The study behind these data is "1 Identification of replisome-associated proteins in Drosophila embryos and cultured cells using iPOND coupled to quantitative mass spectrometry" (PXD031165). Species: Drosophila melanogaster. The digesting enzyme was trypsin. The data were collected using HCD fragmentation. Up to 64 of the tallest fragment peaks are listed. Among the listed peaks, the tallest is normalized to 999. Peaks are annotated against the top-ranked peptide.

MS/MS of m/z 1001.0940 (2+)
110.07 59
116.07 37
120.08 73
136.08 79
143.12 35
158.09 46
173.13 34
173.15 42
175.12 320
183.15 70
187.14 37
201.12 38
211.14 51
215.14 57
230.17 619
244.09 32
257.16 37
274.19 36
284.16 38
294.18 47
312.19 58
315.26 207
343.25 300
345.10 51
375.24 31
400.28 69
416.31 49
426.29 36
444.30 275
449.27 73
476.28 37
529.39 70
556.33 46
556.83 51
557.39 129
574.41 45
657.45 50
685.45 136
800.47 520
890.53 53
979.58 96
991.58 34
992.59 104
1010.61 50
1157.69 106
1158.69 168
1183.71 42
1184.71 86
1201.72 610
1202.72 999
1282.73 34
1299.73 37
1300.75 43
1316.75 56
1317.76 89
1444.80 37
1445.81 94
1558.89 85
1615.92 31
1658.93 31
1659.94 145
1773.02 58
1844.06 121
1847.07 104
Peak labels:
158.09: y1-NH3
173.13: internal-TV-CO
175.12: y1
183.15: internal-PL-CO
187.14: internal-TL-CO
201.12: internal-TV
211.14: internal-PL
215.14: internal-TL
230.17: cleaved tag
244.09: internal-QD
257.16: y2-NH3
274.19: y2
294.18: internal-PLT-H2O
312.19: internal-PLT
315.26: a1
343.25: b1
375.24: y3
416.31: a2
426.29: b2-H2O
444.30: b2
476.28: y4
529.39: a3
557.39: b3
657.45: a4
685.45: b4
800.47: b5
890.53: y8
991.58: y9
992.59: precursor-NH3++
1010.61: b7
1183.71: y11-H2O
1201.72: y11
1299.73: b10
1300.75: b10 iso1
1316.75: y12
1317.76: y12 iso1
1444.80: y13
1658.93: y15
Rank 1: [+229.1629]-LTLQDPLTSTLLTTVR (almost certain, 99%)
Mods: a TMT 6/10/11-plex tag on the N-terminus
Elemental formula: C86[13C]4H158N21[15N]O28
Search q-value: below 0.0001
Order not fixed by the main ion series: P6-L7, S9-T10